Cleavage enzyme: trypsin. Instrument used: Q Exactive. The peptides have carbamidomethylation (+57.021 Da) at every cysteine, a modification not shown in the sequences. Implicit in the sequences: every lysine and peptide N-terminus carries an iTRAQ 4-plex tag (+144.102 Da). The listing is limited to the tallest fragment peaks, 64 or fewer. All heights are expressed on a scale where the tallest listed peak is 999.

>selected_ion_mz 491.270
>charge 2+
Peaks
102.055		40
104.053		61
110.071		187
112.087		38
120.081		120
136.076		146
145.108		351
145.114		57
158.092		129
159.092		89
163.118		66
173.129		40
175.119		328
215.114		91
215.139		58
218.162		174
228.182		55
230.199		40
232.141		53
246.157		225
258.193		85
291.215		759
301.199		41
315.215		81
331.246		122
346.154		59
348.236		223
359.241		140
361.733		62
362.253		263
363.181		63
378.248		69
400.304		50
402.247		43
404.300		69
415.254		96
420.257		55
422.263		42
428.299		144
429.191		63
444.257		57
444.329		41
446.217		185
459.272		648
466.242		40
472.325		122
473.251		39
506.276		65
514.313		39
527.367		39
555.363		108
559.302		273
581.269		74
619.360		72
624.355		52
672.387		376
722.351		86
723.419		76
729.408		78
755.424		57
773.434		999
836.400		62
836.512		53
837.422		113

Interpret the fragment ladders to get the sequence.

The neutral mass is 980.525 Da for the 2+ precursor at m/z 491.270.

y ions: C-terminus first, starting mass water plus a proton (19.018):
y1 175.119: +156.101 = R
y2 232.141: +57.022 = G
y3 363.181: +131.040 = M
The gap from the last y ion to the whole peptide (MH+) is 618.35, which corresponds to an unassigned stretch

b ions, from the N-terminus, starting at a proton (1.007):
b1 246.157: +245.150 = T with the terminal +144.10
b2 359.241: +113.084 = L/I
b3 472.325: +113.084 = L/I
b4 619.360: +147.035 = M(+15.99)
From: last b ion; to: whole peptide (MH+ - H2O); difference: 344.16 = an unassigned stretch

Result: TILM(+15.99)MGR, 980.527 Da (calculated). Note that the steps do not separate L from I.

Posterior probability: 99%
Assignments: 104.053 -> immonium M | 112.087 -> immonium R-NH3 | 145.108 -> intact tag | 158.092 -> y(1)-NH3 | 175.119 -> y(1) | 215.114 -> y(2)-NH3 | 218.162 -> a(1) | 232.141 -> y(2) | 246.157 -> b(1) | 331.246 -> a(2) | 346.154 -> y(3)-NH3 | 359.241 -> b(2) | 363.181 -> y(3) | 444.329 -> a(3) | 446.217 -> y(4)-CH4SO | 459.272 -> precursor-CH4SO^2 | 472.325 -> b(3) | 555.363 -> b(4)-CH4SO | 559.302 -> y(5)-CH4SO | 619.360 -> b(4) | 672.387 -> y(6)-CH4SO